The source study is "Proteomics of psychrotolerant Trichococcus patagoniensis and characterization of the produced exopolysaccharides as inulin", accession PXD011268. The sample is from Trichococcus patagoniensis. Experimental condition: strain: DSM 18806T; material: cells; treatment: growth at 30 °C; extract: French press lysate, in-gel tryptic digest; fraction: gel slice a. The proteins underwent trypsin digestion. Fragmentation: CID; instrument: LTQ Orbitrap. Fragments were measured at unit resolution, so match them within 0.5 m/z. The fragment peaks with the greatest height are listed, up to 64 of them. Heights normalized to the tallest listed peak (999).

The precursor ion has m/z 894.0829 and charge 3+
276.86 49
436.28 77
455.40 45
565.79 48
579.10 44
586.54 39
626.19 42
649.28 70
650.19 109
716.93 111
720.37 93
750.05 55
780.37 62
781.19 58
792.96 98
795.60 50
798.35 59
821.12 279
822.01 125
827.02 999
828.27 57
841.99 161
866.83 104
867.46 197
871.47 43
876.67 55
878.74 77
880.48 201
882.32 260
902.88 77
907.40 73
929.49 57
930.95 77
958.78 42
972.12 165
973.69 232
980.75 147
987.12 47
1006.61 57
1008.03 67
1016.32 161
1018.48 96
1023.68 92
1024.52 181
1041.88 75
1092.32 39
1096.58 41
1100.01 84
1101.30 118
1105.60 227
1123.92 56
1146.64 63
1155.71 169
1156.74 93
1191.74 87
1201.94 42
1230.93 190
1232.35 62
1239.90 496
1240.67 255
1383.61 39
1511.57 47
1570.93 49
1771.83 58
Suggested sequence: SNPATYTSVFDDMRDLFASTNEAK
Probability correct: 0.99
Mods: none; Formula: C115H174N30O42S; Matched intensity: 47%; Bonds covered: 10 of 23; Protein: UvrABC system protein A (uvrA, A0A2T5IMH8); Residues: 697-720; Taxon: Trichococcus patagoniensis; Neutral mass: 2679.227 Da; Residues the ladder does not order: S1-N2, A4-T5, Y6-T7, S8-V9, F10-D12, M13-L16, S19-E22, A23-K24
Fragment annotation:
| m/z | ion |
|---|---|
| 827.02 | y22+++ |
| 1239.90 | y22++ |
| 973.69 | y17++ |
| 1105.60 | y19++ |
| 880.48 | y15++ |
| 867.46 | y8 |
| 972.12 | b17-H2O++ |
| 841.99 | b15-H2O++ |
| 1016.32 | b18++ |
| 980.75 | y9 or b17++ |
| 650.19 | b12++ |
| 720.37 | y7 |
| 1191.74 | y21++ |
| 907.40 | b16++ |
| 649.28 | y6 |
| 1232.35 | b22++ |
| 871.47 | y15-H2O++ |
| 1096.58 | y19-H2O++ |